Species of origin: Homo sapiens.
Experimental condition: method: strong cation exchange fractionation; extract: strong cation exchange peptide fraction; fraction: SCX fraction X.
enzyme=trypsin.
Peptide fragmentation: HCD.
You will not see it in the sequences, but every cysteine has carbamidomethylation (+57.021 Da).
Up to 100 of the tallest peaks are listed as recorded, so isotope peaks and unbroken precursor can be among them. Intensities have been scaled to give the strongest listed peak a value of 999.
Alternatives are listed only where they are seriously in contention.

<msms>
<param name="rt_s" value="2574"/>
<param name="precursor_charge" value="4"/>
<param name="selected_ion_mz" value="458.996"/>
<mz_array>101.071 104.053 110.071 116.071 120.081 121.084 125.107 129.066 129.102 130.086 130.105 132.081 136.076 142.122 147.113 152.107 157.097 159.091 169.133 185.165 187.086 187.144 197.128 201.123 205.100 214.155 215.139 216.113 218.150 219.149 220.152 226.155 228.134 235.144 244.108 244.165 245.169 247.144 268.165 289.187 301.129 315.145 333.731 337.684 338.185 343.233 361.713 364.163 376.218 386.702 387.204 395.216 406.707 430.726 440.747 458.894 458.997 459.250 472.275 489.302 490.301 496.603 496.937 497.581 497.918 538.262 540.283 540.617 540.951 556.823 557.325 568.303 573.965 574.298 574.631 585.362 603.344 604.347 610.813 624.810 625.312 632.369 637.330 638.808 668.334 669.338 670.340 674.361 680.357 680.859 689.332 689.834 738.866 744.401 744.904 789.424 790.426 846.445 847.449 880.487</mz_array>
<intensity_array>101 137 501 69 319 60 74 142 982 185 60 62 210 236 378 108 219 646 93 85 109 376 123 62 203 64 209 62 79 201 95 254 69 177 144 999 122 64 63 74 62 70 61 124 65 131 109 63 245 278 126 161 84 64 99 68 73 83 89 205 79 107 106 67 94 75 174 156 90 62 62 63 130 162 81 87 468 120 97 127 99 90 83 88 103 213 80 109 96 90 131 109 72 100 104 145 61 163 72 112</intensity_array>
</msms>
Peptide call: LTMKNDHISAHLEVPK 99%
Molecular formula: C80H133N23O24S
Protein match: Titin (TTN, Q8WZ42)
Protein's organism: Homo sapiens
Measured neutral mass: 1831.955 Da
Stretches of unproven order: N5-I8, S9-A10
Identified fragments: y1 at 147.113, y2 at 244.165, y3 at 343.233, y4 at 472.275, y5 at 585.362, y6 2+ at 361.713, y8 at 880.487, y8 2+ at 440.747, y12 2+ at 680.357, y13 2+ at 744.401, y13 3+ at 496.603, y14 3+ at 540.283, y15 3+ at 573.965, y15 4+ at 430.726, b2 at 215.139, b11 2+ at 624.810, b13 3+ at 497.581, y1-H2O at 129.102, y1-NH3 at 130.086, y2-H2O at 226.155, b2-H2O at 197.128, a2 at 187.144, prec 4+ at 458.997, immonium M at 104.053, immonium H at 110.071, y1-H2O isotope at 130.105, y2 isotope at 245.169, prec 4+ isotope at 459.250, y13 3+ isotope at 496.937, b13 3+ isotope at 497.918, y14 3+ isotope at 540.617, y14 3+ 2nd isotope at 540.951, y15 3+ isotope at 574.298, y15 3+ 2nd isotope at 574.631, b11 2+ isotope at 625.312, y12 2+ isotope at 680.859, y13 2+ isotope at 744.904